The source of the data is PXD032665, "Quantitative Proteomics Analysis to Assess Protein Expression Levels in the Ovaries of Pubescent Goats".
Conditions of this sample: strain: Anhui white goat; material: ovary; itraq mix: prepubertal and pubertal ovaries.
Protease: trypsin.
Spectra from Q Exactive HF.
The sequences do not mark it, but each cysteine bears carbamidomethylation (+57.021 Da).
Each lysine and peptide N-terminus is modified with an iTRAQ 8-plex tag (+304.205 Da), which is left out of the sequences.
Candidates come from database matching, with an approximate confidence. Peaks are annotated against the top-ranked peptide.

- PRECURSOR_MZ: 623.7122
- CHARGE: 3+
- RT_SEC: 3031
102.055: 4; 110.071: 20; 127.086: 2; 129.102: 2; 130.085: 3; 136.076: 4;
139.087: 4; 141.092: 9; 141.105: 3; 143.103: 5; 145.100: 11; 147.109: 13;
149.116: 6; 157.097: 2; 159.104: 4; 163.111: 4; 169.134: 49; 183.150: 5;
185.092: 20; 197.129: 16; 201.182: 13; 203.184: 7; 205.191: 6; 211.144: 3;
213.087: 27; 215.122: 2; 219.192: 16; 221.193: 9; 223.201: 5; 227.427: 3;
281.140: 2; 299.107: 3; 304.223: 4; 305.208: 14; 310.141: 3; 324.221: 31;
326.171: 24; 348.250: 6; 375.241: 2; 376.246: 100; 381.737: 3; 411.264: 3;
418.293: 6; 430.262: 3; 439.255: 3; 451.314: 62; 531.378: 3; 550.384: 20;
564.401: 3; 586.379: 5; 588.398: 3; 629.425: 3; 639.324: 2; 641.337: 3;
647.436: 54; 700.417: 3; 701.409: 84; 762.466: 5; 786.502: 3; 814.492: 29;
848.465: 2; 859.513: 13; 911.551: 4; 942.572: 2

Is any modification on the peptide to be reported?
No reportable modification.

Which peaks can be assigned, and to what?
451.314: y1 +K | 550.384: y2 +V | 647.436: y3 +P | 324.221: y3²⁺ | 762.466: y4 +D | 381.737: y4²⁺ | 859.513: y5 +P | 430.262: y5²⁺ | 376.246: b1 +A | 586.379: b3 +PL | 701.409: b4 +D | 814.492: b5 +I | 911.551: b6 +P | 629.425: y3-H2O | 348.250: a1 | 786.502: a5 | 169.134: PV-CO internal | 183.150: PL-CO internal | 185.092: PD-CO internal | 197.129: PV internal | 211.144: PL internal | 213.087: PD internal | 310.141: PDP internal | 326.171: PLD internal | 439.255: PLDI internal | 305.208: intact tag

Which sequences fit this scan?
APLDIPVPDPVK
Estimated probability: 99%